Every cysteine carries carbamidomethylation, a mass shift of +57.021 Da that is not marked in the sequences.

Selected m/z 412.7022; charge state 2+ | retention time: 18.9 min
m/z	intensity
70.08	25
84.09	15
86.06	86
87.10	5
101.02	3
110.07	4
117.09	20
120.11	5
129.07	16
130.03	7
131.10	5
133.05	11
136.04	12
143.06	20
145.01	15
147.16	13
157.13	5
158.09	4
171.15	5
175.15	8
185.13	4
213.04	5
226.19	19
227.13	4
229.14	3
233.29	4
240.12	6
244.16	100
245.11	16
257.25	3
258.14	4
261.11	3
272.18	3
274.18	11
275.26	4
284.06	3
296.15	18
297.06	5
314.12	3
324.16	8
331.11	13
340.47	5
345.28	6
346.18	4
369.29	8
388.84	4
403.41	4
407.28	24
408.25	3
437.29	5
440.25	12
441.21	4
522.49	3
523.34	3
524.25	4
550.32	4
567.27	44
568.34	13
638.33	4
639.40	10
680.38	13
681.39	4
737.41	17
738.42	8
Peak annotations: 147.16 is y1 +K | 244.16 is y2 +P | 407.28 is y3 +Y | 567.27 is y4 +C | 680.38 is y5 +L | 737.41 is y6 +G | 369.29 is y6^2 | 145.01 is b2 +SG | 258.14 is b3 +L | 129.07 is y1-H2O | 226.19 is y2-H2O | 550.32 is y4-NH3 | 240.12 is b3-H2O | 117.09 is a2 | 70.08 is immonium P | 86.06 is immonium L/I | 136.04 is immonium Y | 408.25 is y3 13C | 568.34 is y4 13C | 681.39 is y5 13C | 738.42 is y6 13C
Assignment: SGLCYPK
Assignment confidence: 99%
PTMs: only the fixed ones | Chemical formula: C36H57N9O11S | Calculated monoisotopic mass: 823.3898 Da | Precursor mass error: +0.0 ppm | Explained intensity: 62% | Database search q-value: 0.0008 | Precursor neutral mass: 823.390 Da | Residues the ladder does not order: none

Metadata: Biological source: Toxoplasma gondii. The protein sample was treated with trypsin for digestion. What were the spectra measured on? Orbitrap Eclipse. Expect fragment mass errors of up to 0.5 m/z.